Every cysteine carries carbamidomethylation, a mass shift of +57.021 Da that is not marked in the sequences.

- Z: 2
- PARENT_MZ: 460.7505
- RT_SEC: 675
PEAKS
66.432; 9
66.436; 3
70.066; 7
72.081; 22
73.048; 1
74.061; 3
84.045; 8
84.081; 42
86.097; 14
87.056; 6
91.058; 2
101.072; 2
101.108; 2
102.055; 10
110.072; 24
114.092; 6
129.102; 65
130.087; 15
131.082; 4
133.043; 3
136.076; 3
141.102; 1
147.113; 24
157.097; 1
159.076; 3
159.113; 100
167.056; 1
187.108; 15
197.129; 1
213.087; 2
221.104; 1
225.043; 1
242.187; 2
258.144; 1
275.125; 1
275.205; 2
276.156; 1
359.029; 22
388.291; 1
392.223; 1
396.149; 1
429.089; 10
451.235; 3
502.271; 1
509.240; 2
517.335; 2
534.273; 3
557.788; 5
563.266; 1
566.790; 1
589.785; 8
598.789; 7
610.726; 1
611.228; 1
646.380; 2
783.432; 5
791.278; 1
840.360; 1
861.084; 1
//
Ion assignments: 147.113 = y1+ +K, 275.205 = y2+ +K, 388.291 = y3+ +L, 517.335 = y4+ +E, 646.380 = y5+ +E, 783.432 = y6+ +H, 392.223 = y6++, 275.125 = b2+ +HH, 129.102 = y1-H2O+, 130.087 = y1-NH3+, 84.045 = imm(E-H2O), 84.081 = imm(K-NH3), 86.097 = imm(L/I), 101.108 = imm(K), 102.055 = imm(E), 110.072 = imm(H)
Top hit: HHEELKK [highly likely]
PTMs: none
Precursor mass error: -1.2 ppm
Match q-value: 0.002
Observed mass: 919.486 Da
Termini: one end was not made by the enzyme
Order not fixed by the main ion series: none

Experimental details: The sample comes from Giardia lamblia ATCC 50803. Proteomic comparison of two UV-mutagenesis-derived, in vitro selected metronidazole-resistant Giardia intestinalis lines (M1, M2) and a spontaneous sensitive revertant (M1NR) with their parental line WB-C6, to find changes underlying metronidazole resistance. Four replicates per line were grown without metronidazole; M1 was also grown with 20 µM metronidazole. Sample conditions: material: trophozoite cells; medium: TYI-S-33; strain: WB-C6; genotype: parental, metronidazole sensitive. Peptides were generated by digestion with trypsin. Fragmentation: HCD; instrument: Q Exactive Plus.